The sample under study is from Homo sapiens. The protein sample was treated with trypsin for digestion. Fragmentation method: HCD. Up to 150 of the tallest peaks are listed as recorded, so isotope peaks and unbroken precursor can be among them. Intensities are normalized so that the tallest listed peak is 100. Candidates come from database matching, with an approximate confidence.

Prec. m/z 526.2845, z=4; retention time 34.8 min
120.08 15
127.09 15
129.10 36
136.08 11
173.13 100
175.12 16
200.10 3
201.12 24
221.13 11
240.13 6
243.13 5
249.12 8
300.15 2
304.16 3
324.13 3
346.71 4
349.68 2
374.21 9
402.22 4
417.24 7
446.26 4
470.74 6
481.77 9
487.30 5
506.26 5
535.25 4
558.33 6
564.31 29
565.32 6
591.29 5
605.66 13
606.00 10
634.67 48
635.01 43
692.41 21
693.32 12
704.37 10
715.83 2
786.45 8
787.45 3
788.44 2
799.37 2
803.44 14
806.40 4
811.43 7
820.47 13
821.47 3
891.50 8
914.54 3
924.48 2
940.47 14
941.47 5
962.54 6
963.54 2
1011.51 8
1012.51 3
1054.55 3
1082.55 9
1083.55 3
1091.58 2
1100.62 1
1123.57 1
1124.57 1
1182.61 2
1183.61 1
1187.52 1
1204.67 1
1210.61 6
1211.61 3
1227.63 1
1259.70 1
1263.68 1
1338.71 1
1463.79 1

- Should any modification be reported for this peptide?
  No modification to report.

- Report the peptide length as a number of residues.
  Its length is 18 residues.

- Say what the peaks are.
  175.12 y1 +R | 304.16 y2 +E | 417.24 y3 +L | 564.31 y4 +F | 692.41 y5 +K | 346.71 y5++ | 820.47 y6 +Q | 891.50 y7 +A | 446.26 y7++ | 962.54 y8 +A | 481.77 y8++ | 1091.58 y9 +E | 1204.67 y10 +L | 402.22 y10+++ | 605.66 y15+++ | 634.67 y16+++ +S | 201.12 b2 +TV | 803.44 y6-NH3 | 1123.57 b10-NH3 | 173.13 a2 | 200.10 AQ internal | 243.13 LE internal | 120.08 immonium F | 565.32 y4 M+1 | 606.00 y15+++ M+1 | 635.01 y16+++ M+1 | 821.47 y6 M+1 | 963.54 y8 M+1 | 1124.57 b10-NH3 M+1

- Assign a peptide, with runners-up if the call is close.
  {"TVSPDRLELEAAQKFLER": "very strong, 99%"}